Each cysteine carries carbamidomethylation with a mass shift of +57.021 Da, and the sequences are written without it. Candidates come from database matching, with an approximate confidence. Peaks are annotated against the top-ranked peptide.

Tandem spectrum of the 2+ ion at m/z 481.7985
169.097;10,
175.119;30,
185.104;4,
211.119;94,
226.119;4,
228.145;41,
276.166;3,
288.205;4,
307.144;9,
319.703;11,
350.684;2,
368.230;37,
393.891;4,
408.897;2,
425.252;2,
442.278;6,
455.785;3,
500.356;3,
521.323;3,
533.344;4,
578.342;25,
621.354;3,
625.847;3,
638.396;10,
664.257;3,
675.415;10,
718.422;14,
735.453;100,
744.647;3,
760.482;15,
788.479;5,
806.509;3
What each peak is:
| m/z | ion |
|---|---|
| 175.119 | y1 |
| 288.205 | y2 |
| 442.278 | y4 |
| 638.396 | y6 |
| 319.703 | y6++ |
| 735.453 | y7 |
| 368.230 | y7++ |
| 228.145 | b2 |
| 521.323 | b5 |
| 578.342 | b6 |
| 788.479 | b8 |
| 425.252 | y4-NH3 |
| 718.422 | y7-NH3 |
| 211.119 | b2-NH3 |
| 760.482 | a8 |
Best candidate: ARPPVGPLR (very strong)
PTMs: none; Theoretical neutral mass: 961.5821 Da; Mass error: +0.3 ppm; Share of listed intensity explained: 85%; Cleavages seen: 6 of 8; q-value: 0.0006; Neutral mass: 961.582 Da; Peptide ends: one end was not made by the enzyme

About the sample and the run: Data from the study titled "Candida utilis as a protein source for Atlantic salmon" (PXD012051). Taxon: Salmo salar. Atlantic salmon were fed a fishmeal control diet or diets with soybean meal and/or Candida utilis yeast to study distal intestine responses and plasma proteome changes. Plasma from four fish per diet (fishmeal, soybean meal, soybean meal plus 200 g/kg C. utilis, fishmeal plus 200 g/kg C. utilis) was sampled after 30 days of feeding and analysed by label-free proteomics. Sample details: material: blood plasma. The digest was prepared with trypsin. Measured on Q Exactive.